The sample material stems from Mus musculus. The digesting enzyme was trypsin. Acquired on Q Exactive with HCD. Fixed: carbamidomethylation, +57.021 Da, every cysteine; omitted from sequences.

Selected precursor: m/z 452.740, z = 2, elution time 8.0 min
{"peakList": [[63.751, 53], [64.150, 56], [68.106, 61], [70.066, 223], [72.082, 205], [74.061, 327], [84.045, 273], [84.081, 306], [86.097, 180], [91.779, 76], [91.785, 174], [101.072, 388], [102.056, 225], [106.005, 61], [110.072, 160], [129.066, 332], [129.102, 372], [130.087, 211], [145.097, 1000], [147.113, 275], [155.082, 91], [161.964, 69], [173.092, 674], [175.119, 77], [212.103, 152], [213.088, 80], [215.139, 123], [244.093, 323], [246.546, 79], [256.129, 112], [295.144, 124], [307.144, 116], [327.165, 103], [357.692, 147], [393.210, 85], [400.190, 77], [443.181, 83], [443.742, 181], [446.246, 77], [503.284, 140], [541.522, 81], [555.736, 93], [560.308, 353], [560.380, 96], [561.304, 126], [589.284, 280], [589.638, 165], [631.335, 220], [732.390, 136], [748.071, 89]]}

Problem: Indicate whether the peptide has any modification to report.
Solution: Nope.

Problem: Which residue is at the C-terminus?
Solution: Lysine (K).

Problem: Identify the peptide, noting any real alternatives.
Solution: TATAGPGTTK 0.99

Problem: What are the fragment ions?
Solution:
| m/z | ion |
|---|---|
| 70.066 | imm P |
| 74.061 | a1 |
| 84.081 | imm K-NH3 |
| 101.072 | internal AG-CO |
| 129.066 | internal AG |
| 129.102 | y1-H2O |
| 130.087 | y1-NH3 |
| 145.097 | a2 |
| 147.113 | y1 |
| 155.082 | b2-H2O |
| 173.092 | b2 |
| 212.103 | internal GPG |
| 256.129 | b3-H2O |
| 327.165 | b4-H2O |
| 357.692 | y8-H2O(2+) |
| 393.210 | y9-H2O(2+) |
| 503.284 | y5 |
| 560.308 | y6 |
| 631.335 | y7 |
| 732.390 | y8 |